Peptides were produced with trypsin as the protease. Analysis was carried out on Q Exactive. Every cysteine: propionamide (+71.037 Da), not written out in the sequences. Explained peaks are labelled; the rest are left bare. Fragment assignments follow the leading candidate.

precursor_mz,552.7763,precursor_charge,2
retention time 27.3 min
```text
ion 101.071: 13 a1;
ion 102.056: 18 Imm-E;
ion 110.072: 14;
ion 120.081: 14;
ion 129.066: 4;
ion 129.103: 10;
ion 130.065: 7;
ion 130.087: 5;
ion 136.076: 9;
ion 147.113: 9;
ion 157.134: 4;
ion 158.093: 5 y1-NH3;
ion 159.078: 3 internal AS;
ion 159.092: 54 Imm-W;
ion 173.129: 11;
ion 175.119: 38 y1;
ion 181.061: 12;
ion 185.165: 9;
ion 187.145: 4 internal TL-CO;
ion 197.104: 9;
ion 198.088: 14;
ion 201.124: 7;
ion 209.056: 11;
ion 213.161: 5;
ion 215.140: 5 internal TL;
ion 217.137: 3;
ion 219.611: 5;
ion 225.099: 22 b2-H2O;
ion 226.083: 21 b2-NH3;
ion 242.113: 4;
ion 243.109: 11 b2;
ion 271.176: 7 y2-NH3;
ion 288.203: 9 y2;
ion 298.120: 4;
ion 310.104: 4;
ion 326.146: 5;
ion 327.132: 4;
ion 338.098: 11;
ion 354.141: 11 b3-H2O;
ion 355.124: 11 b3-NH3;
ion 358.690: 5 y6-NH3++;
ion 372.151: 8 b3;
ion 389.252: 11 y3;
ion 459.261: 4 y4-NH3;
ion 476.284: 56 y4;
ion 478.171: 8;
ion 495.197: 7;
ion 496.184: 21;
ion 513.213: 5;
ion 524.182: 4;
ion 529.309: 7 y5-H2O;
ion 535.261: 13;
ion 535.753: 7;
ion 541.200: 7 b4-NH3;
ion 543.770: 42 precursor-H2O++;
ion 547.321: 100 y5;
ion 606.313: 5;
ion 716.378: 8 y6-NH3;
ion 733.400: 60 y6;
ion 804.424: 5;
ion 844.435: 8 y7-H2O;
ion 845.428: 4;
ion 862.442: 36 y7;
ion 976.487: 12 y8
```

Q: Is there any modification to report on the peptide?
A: Modifications to report: none.

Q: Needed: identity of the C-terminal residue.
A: R (arginine).

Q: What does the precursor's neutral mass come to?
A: It comes to 1103.538 Da, via (m/z − 1.00728) × 2.

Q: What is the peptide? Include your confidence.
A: QNEWASTLR (confidence 0.99)

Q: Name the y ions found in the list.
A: y1, y2, y3, y4, y5, y6, y7 and y8.

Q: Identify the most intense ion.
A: m/z 547.321 is labelled y5, which refers to the last 5 residues (ASTLR), charge 1+.